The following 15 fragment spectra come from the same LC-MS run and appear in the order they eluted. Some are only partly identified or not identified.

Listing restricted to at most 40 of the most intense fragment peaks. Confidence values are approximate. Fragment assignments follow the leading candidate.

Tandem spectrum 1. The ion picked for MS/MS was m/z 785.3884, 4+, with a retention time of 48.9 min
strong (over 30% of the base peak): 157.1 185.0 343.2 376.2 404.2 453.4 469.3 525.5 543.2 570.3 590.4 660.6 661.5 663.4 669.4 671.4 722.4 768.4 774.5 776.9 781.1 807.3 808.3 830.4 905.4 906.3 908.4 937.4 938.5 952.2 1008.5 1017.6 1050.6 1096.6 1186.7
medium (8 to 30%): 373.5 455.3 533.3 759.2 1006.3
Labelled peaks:
mz,ion
376.2,y3+ +TQK
905.4,y8+
453.4,y8++
1006.3,y9+ +T
185.0,b2+ +AL
774.5,b7+
937.4,b8+ +Y
469.3,b8++
1050.6,b9+ +L
590.4,b10++ +E
669.4,b12++ +GT
1017.6,b18++
157.1,a2+
952.2,y17++ or b17++
781.1,precursor-H2O++++
906.3,y8+ iso1
938.5,b8+ iso1
Matches:
- ALSDHHIYLEGTLLKPNMVTP(ox)GHAC(triox)TQK: 0.40
Neutral mass: 3137.524 Da

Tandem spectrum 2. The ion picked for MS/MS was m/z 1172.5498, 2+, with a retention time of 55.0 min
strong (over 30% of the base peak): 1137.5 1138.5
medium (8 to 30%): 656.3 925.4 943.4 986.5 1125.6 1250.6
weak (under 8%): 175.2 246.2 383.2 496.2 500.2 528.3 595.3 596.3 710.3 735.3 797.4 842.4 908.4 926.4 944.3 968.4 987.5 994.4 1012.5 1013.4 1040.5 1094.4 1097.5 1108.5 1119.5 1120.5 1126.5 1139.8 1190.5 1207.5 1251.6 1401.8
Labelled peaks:
mz,ion
175.2,y1+ +R
246.2,y2+ +A
383.2,y3+ +H
496.2,y4+ +I
595.3,y5+ +V
710.3,y6+ +D
797.4,y7+ +S
1040.5,y9+ +DQ
1137.5,y10+ +P
1250.6,y11+ +L
528.3,b4+
656.3,b5+ +Q
842.4,b6+ +W
943.4,b7+ +T
1094.4,b8+ +C(triox)
1207.5,b9+ +L
908.4,y8-NH3+
1119.5,y10-H2O+
1120.5,y10-NH3+
968.4,y16-H2O++
1190.5,b9-NH3+
500.2,a4+
925.4,y8+ or b7-H2O+
944.3,b7+ iso1
1138.5,y10+ iso1
1251.6,y11+ iso1
Matches:
- NYLHQWTC(triox)LPDQSDVIHAR: 0.90
Precursor mass error: +6.3 ppm
Source protein: Nebulin (NEB, P20929)
Neutral mass: 2343.085 Da

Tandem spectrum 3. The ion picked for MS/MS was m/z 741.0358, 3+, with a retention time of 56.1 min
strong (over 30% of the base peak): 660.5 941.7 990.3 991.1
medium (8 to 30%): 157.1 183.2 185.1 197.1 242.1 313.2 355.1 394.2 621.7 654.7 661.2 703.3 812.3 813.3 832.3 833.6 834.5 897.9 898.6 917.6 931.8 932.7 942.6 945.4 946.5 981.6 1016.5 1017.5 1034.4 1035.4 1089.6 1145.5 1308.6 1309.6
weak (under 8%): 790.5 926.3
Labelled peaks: none made
Matches: no peptide assigned
Neutral mass: 2220.086 Da

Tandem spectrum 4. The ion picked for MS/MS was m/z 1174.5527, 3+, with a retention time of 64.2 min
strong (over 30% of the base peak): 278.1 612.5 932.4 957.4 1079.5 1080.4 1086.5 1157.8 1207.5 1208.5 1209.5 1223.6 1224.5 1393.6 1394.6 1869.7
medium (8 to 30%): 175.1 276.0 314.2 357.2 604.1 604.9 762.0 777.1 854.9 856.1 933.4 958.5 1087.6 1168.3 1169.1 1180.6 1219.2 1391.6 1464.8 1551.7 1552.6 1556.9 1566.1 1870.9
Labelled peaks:
mz,ion
278.1,y2+ +MK
957.4,y8+
1086.5,y9+ +E
1223.6,y10+ +H
612.5,y10++
1393.6,y12+ +GI
1464.8,y13+ +A
1551.7,y14+ +S
777.1,y21+++
856.1,b22+++
1566.1,b27++
958.5,y8+ iso1
1224.5,y10+ iso1
Matches:
- FR(me)C(cam)PETLFQPSFIGM(ox)ESAGIHETTYNSIMK: 0.10
- FRC(cam)PETLFQPSFIGM(ox)E(me)SAGIHETTYNSIMK: 0.10
- FRC(cam)PE(me)TLFQPSFIGM(ox)ESAGIHETTYNSIMK: 0.05
The peaks do not settle the modification site.
Neutral mass: 3520.636 Da

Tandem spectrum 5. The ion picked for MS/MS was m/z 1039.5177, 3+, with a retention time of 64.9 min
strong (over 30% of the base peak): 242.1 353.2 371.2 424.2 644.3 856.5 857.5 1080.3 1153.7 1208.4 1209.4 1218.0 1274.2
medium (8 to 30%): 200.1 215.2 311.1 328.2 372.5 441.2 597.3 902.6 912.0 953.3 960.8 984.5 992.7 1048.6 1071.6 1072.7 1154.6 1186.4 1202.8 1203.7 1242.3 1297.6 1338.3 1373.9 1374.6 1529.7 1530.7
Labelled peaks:
mz,ion
644.3,y6+
856.5,y8+ +PD
984.5,y9+ +K
1071.6,y10+ +S
1202.8,y11+ +M
960.8,y17++
1153.7,y20++ +EQQ
1218.0,y21++ +Q
1274.2,y22++ +L
1338.3,y23++ +Q
1373.9,y24++ +A
371.2,b3+ +ELQ
902.6,y16-H2O++
353.2,b3-H2O+
424.2,b4-H2O+
215.2,a2+
857.5,y8+ iso1
1203.7,y11+ iso1
Matches:
- ELQAQLQEQQVQ(deam)VEM(ox)DMSKPDLTAALR: 0.15
- ELQAQLQEQQ(deam)VQVEM(ox)DMSKPDLTAALR: 0.10
- ELQAQLQEQ(deam)QVQVEM(ox)DMSKPDLTAALR: 0.10
The peaks do not settle the modification site.
Neutral mass: 3115.531 Da

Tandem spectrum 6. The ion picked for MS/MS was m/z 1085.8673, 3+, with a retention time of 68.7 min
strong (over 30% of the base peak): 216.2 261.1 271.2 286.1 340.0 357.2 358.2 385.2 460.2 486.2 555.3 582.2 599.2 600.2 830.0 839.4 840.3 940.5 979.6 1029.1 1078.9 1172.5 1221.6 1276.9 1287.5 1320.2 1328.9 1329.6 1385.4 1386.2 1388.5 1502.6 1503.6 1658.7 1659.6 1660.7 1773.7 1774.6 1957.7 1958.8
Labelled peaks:
mz,ion
261.1,y2+ +NK
460.2,y4+ +AQ
839.4,y7+ +HLE
940.5,y8+ +T
1172.5,y10+ +TM
1287.5,y11+ +D
1388.5,y12+ +T
1502.6,y13+ +N
1658.7,y15+ +GV
830.0,y15++
1773.7,y16+ +D
1957.7,y18+ +AI
979.6,y18++
1029.1,y19++ +V
1221.6,y23++
1328.9,y25++ +SQ
1385.4,y26++ +L
271.2,b3+ +AAQ
358.2,b4+ +S
486.2,b5+ +Q
599.2,b6+ +L
1276.9,b25++
1503.6,y13+ iso1
1659.6,y15+ iso1
1774.6,y16+ iso1
1958.8,y18+ iso1
Matches:
- AAQSQLSQGDLVVAIDGVNTDTMTHLEAQNK isolated at M+1: 0.50
- AAQSQLSQ(deam)GDLVVAIDGVNTDTMTHLEAQNK: 0.20
- AAQSQLSQGDLVVAIDGVN(deam)TDTMTHLEAQNK: 0.05
Neutral mass: 3254.580 Da (M+1 peak)

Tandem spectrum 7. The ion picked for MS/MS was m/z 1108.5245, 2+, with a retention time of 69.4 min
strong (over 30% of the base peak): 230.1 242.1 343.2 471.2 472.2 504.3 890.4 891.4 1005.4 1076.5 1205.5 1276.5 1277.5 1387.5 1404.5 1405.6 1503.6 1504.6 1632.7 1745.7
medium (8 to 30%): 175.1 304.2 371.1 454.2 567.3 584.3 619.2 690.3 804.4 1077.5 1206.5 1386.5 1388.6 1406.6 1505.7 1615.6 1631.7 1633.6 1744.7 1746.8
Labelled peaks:
mz,ion
175.1,y1+ +R
304.2,y2+ +E
504.3,y4+ +AE
619.2,y5+ +D
690.3,y6+ +A
890.4,y8+ +SL
1005.4,y9+ +D
1076.5,y10+ +A
1205.5,y11+ +E
1276.5,y12+ +A
1405.6,y13+ +Q(deam)
1504.6,y14+ +V
1632.7,y15+ +Q
1745.7,y16+ +L
230.1,b2+ +ND
343.2,b3+ +L
471.2,b4+ +Q
584.3,b5+ +L
1615.6,y15-NH3+
454.2,b4-NH3+
567.3,b5-NH3+
891.4,y8+ iso1
1077.5,y10+ iso1
1206.5,y11+ iso1
1277.5,y12+ iso1
1406.6,y13+ iso1
1505.7,y14+ iso1
1633.6,y15+ iso1
1746.8,y16+ iso1
Matches:
- NDLQLQVQ(deam)AEADSLADAEER: 0.35
- NDLQLQVQAEADSLADAEER isolated at M+1: 0.35
- NDLQLQ(deam)VQAEADSLADAEER: 0.25
Source protein: Myosin-1 (MYH1, P12882)
Neutral mass: 2215.034 Da

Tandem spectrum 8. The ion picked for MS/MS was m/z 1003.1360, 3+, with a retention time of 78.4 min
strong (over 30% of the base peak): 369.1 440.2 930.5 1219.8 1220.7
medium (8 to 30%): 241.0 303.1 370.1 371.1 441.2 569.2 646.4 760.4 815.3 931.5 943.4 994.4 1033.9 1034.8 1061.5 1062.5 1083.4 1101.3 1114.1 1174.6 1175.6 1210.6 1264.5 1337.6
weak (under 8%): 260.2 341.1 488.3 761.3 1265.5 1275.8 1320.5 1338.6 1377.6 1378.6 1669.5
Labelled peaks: none made
Matches: none found
Neutral mass: 3006.386 Da

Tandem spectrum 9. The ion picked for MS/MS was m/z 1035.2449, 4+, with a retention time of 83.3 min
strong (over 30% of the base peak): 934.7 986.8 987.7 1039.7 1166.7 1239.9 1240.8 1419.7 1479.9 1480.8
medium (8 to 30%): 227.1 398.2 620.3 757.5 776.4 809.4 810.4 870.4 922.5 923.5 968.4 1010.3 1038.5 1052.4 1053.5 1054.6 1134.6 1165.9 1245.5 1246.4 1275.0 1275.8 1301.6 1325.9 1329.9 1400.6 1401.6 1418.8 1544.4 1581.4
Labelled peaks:
mz,ion
620.3,y6+
757.5,y7+ +H
870.4,y8+ +L
1400.6,y13+
1245.5,y23++
398.2,b3+ +IHF
809.4,b7+
922.5,b8+ +I
1419.7,b13+
968.4,b19++
1401.6,b13-H2O+
Matches:
- IHFISPNIYCCGAGTAADTDMTTQLISSNLELHSLSTGR: 0.90
Precursor mass error: -2.4 ppm
Source protein: Proteasome subunit beta type-7 (PSMB7, Q99436)
Neutral mass: 4136.950 Da

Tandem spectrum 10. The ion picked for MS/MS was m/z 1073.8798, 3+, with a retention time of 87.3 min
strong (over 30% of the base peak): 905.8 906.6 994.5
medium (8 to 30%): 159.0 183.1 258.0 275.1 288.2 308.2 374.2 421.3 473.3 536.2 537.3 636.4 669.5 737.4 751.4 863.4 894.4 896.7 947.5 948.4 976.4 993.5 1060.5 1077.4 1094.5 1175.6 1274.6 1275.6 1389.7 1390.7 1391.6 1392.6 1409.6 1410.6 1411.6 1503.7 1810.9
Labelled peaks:
mz,ion
275.1,y2+ +QK
374.2,y3+ +V
473.3,y4+ +V
636.4,y5+ +Y
751.4,y6+ +N(deam)
1275.6,y12+
1390.7,y13+ +D
1503.7,y14+ +I
1810.9,y17+ +PPI
905.8,y17++
894.4,b8+
993.5,b9+ +V
1094.5,b10+ +T
1409.6,b12+ +WE
258.0,y2-NH3+
976.4,b9-NH3+
1077.4,b10-NH3+
1391.6,b12-H2O+
159.0,immonium W
1410.6,b12+ iso1
Matches:
- EISKDSAYVTWEPPIIDGGSPIIN(deam)YVVQK: 0.70
Neutral mass: 3218.618 Da

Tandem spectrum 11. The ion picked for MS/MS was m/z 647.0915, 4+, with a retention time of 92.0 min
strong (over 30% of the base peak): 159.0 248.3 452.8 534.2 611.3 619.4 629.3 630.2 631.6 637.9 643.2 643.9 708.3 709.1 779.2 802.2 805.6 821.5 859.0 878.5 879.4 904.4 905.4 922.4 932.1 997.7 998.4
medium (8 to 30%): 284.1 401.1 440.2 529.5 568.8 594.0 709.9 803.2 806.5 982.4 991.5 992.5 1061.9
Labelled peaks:
mz,ion
248.3,y2+ +TK
594.0,y10++
643.2,y11++ +V
709.1,y12++ +M
802.2,y13++ +W
932.1,y15++ +FL
997.7,y16++ +M
1061.9,y17++ +K
708.3,y17+++
805.6,y19+++ +YE
982.4,b8+
991.5,b16++
159.0,immonium W
Matches:
- AVYEKMFLWMVARINQQLDTK isolated at M+1: 0.90
Source protein: Myosin-2 (MYH2, Q9UKX2)
Neutral mass: 2584.337 Da (M+1 peak)

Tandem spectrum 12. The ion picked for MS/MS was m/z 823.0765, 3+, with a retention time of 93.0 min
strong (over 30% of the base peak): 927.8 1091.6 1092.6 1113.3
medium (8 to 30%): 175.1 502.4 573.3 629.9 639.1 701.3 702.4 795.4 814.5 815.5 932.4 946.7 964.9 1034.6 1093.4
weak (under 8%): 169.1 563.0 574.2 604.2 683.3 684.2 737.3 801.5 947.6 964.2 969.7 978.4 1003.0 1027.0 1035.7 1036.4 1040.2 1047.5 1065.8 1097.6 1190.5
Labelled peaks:
mz,ion
175.1,y1+ +R
502.4,y4+ +VLD
573.3,y5+ +A
701.3,y6+ +Q
814.5,y7+ +I
1034.6,y9+ +GY
1091.6,y10+ +G
1190.5,y11+ +V
169.1,b2+ +AP
639.1,b11++
683.3,y6-H2O+
702.4,y6+ iso1
815.5,y7+ iso1
1092.6,y10+ iso1
Matches:
- APNDFNLKDFN(deam)VGGYIQAVLDR: 0.30
- APN(deam)DFNLKDFNVGGYIQAVLDR: 0.30
- APNDFN(deam)LKDFNVGGYIQAVLDR: 0.30
- APNDFNLKDFNVGGYIQAVLDR isolated at M+1: 0.05
Neutral mass: 2466.208 Da

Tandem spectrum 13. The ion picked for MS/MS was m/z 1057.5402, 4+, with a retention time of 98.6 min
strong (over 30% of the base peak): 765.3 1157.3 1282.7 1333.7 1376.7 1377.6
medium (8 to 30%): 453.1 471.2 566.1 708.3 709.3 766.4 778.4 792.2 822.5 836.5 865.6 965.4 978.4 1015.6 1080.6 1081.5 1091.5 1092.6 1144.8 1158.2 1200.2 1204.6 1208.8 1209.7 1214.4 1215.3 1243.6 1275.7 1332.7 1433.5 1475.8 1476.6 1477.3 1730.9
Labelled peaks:
mz,ion
708.3,y6+
765.3,y7+ +G
836.5,y8+ +A
965.4,y9+ +E
1243.6,y11+ +YD
865.6,y15++
1208.8,y20++
1332.7,y22++ +TF
1476.6,y25++ +SLS
978.4,b9+
1091.5,b10+ +I
1204.6,b11+ +L
1275.7,b12+ +A
1475.8,b14+ +SL
1080.6,y18++ or y10+
1144.8,y19++ or y31-H2O+++
766.4,y7+ iso1
Matches:
- KYSVWIGGSILASLSTFQQMWITKQEYDEAGPSIVHR isolated at M+1: 0.45
- KYSVWIGGSILASLSTFQQMWITKQ(deam)EYDEAGPSIVHR: 0.25
- KYSVWIGGSILASLSTFQ(deam)QMWITKQEYDEAGPSIVHR: 0.05
- KYSVWIGGSILASLSTFQQ(deam)MWITKQEYDEAGPSIVHR: 0.05
Source protein: Actin, alpha skeletal muscle (ACTA1, P68133)
Neutral mass: 4226.132 Da (M+1 peak)

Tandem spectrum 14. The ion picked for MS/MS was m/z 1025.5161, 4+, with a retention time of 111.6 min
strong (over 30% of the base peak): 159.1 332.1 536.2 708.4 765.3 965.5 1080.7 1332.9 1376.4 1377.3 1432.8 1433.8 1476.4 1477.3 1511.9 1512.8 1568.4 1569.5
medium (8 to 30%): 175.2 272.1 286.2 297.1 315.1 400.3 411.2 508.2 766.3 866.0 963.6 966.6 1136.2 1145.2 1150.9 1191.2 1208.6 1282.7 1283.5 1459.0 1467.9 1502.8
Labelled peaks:
mz,ion
175.2,y1+ +R
411.2,y3+ +VH
708.4,y6+ +PSI
765.3,y7+ +G
965.5,y9+ +EA
1080.7,y18++
1208.6,y20++ +QQ
1332.9,y22++ +TF
1376.4,y23++ +S
1432.8,y24++ +L
1476.4,y25++ +S
1511.9,y26++ +A
1568.4,y27++ +L
1150.9,y31+++
536.2,b4+
963.6,b9+
1502.8,y26-H2O++
332.1,b3-H2O+
508.2,a4+
159.1,immonium W
766.3,y7+ iso1
966.6,y9+ iso1
Matches:
- YSVWIGGSILASLSTFQQMWITKQEYDEAGPSIVHR isolated at M+1: 0.65
- YSVWIGGSILASLSTFQQMWITKQ(deam)EYDEAGPSIVHR: 0.20
The extra dalton could be deamidation or an isotope peak.
Neutral mass: 4098.035 Da (M+1 peak)

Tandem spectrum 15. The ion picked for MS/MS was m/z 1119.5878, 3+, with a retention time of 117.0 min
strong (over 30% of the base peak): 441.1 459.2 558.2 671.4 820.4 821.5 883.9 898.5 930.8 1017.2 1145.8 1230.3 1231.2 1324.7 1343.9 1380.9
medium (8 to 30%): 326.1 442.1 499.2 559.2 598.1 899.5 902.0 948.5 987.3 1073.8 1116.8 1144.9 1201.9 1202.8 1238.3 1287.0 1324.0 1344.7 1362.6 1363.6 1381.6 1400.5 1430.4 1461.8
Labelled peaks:
mz,ion
820.4,y8+
948.5,y9+ +K
1362.6,y13+
1461.8,y14+ +V
902.0,y17++ +PLM
930.8,y18++ +G
987.3,y19++ +L
1116.8,y22++ +GSD
1144.9,y23++ +G
1201.9,y24++ +I
1230.3,y25++ +G
1287.0,y26++ +I
1343.9,y27++ +N
1400.5,y28++ +I
459.2,b4+
558.2,b5+ +V
671.4,b6+ +I
898.5,b8+ +NI
326.1,b3-H2O+
441.1,b4-H2O+
442.1,b4-H2O+ iso1
559.2,b5+ iso1
821.5,y8+ iso1
899.5,b8+ iso1
1363.6,y13+ iso1
Matches:
- (fo)-TITDVINIGIGGSDLGPLMVTEALKPYSSGGPR: 0.40
Neutral mass: 3355.742 Da

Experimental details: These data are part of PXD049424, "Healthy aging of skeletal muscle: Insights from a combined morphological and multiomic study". Taxon: Homo sapiens. Recorded for this sample: material: skeletal muscle biopsy; clinical group: healthy (no neuromuscular disorder); extract: whole tissue protein lysate, tryptic digest. Protein digestion was performed with trypsin. Fragmentation was carried out by HCD, with Orbitrap Fusion Lumos as the instrument. Fragment masses are of low resolution, good to about 0.5 m/z.